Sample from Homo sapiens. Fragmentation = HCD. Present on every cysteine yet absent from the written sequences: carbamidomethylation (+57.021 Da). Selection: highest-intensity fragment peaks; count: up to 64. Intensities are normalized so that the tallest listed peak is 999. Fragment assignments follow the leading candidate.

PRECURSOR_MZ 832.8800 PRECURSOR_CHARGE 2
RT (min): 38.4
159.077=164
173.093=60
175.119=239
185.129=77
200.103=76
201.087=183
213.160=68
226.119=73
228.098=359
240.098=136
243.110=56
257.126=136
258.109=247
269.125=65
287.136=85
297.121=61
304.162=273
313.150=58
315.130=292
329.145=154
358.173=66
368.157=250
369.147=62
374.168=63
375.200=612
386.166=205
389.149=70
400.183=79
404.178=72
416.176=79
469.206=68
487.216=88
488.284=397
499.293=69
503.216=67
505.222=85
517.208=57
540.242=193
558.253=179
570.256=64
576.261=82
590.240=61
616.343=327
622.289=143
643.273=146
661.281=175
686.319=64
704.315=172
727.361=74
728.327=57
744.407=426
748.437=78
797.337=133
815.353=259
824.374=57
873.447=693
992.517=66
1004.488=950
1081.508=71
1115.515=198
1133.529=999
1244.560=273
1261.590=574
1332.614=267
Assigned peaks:
- 175.119: y1 +R
- 304.162: y2 +E
- 375.200: y3 +A
- 488.284: y4 +L
- 616.343: y5 +Q
- 744.407: y6 +Q
- 873.447: y7 +E
- 1004.488: y8 +M
- 1133.529: y9 +E
- 1261.590: y10 +Q
- 1332.614: y11 +A
- 159.077: b2 +AS
- 404.178: b5 +SSA
- 661.281: b7 +QE
- 287.136: y2-NH3
- 358.173: y3-NH3
- 1115.515: y9-H2O
- 1244.560: y10-NH3
- 622.289: y10-H2O 2+
- 228.098: b3-H2O
- 315.130: b4-H2O
- 386.166: b5-H2O
- 643.273: b7-H2O
- 824.374: prec-NH3 2+
- 173.093: internal AE-CO
- 185.129: internal LA
- 200.103: internal AQ
- 201.087: internal AE
- 240.098: internal QE-H2O
- 257.126: internal QQ
- 258.109: internal QE
- 329.145: internal AQE
- 374.168: internal SSAQ
- 389.149: internal QEM
- 416.176: internal SAQE
- 517.208: internal MEQQ
ID: ASSSAQEMEQQLAER
Probability: 99%
Next best: none
Modified residues: none | Calculated mass: 1663.7472 Da | Error: -1.0 ppm | Observed mass: 1663.745 Da